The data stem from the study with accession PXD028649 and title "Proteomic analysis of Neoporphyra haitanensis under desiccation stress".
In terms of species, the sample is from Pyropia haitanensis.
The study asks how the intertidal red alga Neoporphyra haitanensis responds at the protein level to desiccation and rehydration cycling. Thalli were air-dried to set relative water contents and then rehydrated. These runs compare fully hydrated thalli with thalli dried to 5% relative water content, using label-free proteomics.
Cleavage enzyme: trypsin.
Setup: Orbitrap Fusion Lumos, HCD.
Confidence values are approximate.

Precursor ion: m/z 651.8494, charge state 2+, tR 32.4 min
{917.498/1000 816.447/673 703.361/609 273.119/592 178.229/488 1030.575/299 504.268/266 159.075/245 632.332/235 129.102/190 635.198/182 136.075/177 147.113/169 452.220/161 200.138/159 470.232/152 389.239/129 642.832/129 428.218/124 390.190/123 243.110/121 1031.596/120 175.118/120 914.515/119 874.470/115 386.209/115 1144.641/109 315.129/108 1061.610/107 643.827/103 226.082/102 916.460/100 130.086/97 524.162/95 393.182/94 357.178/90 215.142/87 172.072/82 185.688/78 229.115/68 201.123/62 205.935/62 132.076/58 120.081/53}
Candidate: TGNLTLAQDLEK - 0.99
PTMs: none
Elemental formula: C55H95N15O21
Matched intensity: 63%
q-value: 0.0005
Residues whose order the peaks leave open: T1-G2, L10-E11
Matched peaks: 129.10 is y1-H2O | 130.09 is y1-NH3 | 147.11 is y1 | 159.08 is b2 | 172.07 is GN internal | 273.12 is b3 | 315.13 is AQD internal | 357.18 is QDL internal | 386.21 is b4 | 389.24 is y3 | 470.23 is b5-NH3 | 504.27 is y4 | 632.33 is y5 | 642.83 is p-H2O++ | 703.36 is y6 | 816.45 is y7 | 917.50 is y8 | 1030.58 is y9 | 1144.64 is y10